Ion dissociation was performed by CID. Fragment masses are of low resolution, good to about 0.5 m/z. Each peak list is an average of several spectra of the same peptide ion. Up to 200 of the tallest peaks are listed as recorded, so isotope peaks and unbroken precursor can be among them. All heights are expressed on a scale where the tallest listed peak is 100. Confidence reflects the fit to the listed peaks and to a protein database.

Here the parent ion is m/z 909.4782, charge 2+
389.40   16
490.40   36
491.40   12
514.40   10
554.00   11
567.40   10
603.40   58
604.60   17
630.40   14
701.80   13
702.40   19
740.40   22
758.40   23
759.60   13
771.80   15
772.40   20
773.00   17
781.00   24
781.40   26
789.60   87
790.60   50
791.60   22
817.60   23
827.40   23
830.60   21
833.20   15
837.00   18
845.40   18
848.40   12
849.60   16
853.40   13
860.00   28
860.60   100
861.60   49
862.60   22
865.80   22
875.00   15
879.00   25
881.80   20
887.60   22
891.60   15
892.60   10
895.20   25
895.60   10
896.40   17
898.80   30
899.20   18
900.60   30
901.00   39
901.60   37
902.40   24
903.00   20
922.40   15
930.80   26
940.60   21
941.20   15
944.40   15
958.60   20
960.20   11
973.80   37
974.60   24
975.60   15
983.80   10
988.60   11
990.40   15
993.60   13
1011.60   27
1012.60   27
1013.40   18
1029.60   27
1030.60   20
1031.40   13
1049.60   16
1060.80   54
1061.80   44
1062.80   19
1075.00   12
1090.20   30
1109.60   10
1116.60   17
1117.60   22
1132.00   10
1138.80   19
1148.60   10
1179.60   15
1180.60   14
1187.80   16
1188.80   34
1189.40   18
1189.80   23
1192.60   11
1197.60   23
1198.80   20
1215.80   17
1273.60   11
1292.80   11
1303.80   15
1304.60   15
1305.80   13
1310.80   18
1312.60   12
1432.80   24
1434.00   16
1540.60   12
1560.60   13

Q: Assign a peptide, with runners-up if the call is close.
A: SAVQEDGASLASVLTELK
Probability correct: 0.99

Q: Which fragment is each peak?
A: y3 at 389.40, y4 at 490.40, y4 13C at 491.40, y5 at 603.40, y5 13C at 604.60, b6 at 630.40, y6 at 702.40, b8-H2O at 740.40, b8 at 758.40, b8 13C at 759.60, y15(2+) at 781.00, y7 at 789.60, y7 13C at 790.60, y16(2+) at 830.60, b9 at 845.40, y8 at 860.60, y8 13C at 861.60, p-H2O(2+) at 900.60, b10 at 958.60, y9 at 973.80, b11-H2O at 1011.60, b11 at 1029.60, b11 13C at 1030.60, y10 at 1060.80, y10 13C at 1061.80, b12 at 1116.60, y12 at 1188.80, y13 at 1303.80, b14-H2O at 1310.80, y14 at 1432.80, y14 13C at 1434.00

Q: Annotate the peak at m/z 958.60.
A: Peak at m/z 958.60, assigned b10: the first 10 residues (SAVQEDGASL), charge 1+.

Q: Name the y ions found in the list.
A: y3, y4, y5, y6, y7, y8, y9, y10, y12, y13, y14, y15 and y16.

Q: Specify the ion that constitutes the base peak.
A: The signal at m/z 860.60 corresponds to y8, namely the last 8 residues (ASVLTELK), charge 1+.